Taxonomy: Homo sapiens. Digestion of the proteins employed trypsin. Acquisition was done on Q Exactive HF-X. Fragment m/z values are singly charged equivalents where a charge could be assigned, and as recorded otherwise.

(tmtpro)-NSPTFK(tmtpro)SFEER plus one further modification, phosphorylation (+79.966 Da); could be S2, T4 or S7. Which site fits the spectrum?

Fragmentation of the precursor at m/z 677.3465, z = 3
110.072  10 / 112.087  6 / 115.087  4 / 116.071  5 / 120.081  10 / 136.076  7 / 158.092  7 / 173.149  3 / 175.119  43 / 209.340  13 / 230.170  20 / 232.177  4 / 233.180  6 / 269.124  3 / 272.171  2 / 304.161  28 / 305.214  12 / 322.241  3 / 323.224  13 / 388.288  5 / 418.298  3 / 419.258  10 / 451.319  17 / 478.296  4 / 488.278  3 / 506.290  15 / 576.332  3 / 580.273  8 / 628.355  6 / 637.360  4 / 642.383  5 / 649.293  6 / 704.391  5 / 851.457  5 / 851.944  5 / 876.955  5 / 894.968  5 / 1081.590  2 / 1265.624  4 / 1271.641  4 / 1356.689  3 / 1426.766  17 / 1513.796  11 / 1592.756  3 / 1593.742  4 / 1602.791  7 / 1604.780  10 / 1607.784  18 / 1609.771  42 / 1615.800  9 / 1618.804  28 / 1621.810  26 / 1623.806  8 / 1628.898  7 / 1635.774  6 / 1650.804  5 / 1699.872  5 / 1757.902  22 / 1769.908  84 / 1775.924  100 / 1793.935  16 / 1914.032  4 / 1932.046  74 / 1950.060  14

The site is S7: (tmtpro)-NSPTFK(tmtpro)S(ph)FEER. Agreement with b6++ at 642.383, b4 at 704.391 and b5 at 851.457 is found for S7 but not for T4. Checked against b2 at 506.290, b6++ at 642.383 and b4 at 704.391: S7 fits, no fit for S2.

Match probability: 99%
Ions assigned:
Imm-R-NH3	112.087
Imm-F	120.081
y1-NH3	158.092
y1	175.119
y2	304.161
tag ion	305.214
b1	419.258
a2	478.296
b2-H2O	488.278
b2	506.290
y4	580.273
b6++	642.383
y5-H3PO4	649.293
b4	704.391
b5	851.457
y6-H3PO4	1081.590
y9-H3PO4	1426.766
y10-H3PO4	1513.796
b9-H3PO4	1628.898